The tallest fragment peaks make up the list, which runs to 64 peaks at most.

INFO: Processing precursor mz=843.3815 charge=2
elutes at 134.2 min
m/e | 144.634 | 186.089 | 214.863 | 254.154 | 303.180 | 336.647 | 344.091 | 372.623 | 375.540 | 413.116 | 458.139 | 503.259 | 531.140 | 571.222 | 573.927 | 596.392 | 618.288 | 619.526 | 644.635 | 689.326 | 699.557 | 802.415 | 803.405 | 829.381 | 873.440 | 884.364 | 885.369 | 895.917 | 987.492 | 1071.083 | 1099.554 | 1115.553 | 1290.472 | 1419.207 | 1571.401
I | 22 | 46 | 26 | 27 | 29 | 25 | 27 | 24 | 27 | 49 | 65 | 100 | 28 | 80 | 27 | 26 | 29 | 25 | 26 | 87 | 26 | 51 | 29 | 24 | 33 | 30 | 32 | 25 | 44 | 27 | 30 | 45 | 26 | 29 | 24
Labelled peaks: 303.180: y2 +QR; 503.259: y4 +AE; 618.288: y5 +D; 689.326: y6 +A; 802.415: y7 +I; 873.440: y8 +A; 987.492: y9 +N; 1115.553: y10 +Q; 344.091: b3 +(-17.03)-QC(+58.01)A; 458.139: b4 +N; 571.222: b5 +L; 884.364: b8 +QNA; 186.089: AN internal; 885.369: b8 M+1
Sequence: (-17.03)-QC(+58.01)ANLQNAIADAEQR
Reliability: high, 99%
Mods: cyclisation to pyroglutamate on the N-terminus and carboxymethylation on C2
Share of listed intensity explained: 55%
Backbone bonds with an ion: 10 of 14
Protein match: Keratin, type II cytoskeletal 5 (KRT5, P13647)
Protein positions: 406-420
Organism: Homo sapiens
Measured neutral mass: 1684.748 Da

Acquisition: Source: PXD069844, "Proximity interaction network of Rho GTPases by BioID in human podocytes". Derived from Homo sapiens. Experimental condition: material: immortalized podocytes, streptavidin pulldown; treatment: BioID bait Cdc42; genotype: nucleotide-free mutant. Proteins were digested with trypsin. The experiment used Orbitrap Fusion as its mass spectrometer.